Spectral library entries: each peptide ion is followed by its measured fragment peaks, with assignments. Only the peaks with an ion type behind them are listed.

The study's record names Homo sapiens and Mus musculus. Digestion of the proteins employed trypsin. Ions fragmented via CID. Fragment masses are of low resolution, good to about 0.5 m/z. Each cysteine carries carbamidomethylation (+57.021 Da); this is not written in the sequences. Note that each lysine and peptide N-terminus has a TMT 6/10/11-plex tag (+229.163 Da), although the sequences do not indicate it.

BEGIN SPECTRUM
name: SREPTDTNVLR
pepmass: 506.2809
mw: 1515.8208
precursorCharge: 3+
No.|M/Z|I|ion
1|175.08|9|y1
2|301.48|15|y5++ or b3++
3|386.97|5|y3
4|409.51|9|y7++
5|456.08|7|b2-NH3
6|458.24|100|y8++ or b6++
7|565.81|31|b8++
8|601.13|9|y10++
9|602.15|51|b3 or y5
10|615.29|39|b9++
11|671.95|36|b10++
12|717.21|7|y6
13|915.39|9|y8 or b6
END SPECTRUM
Confidence: 0.99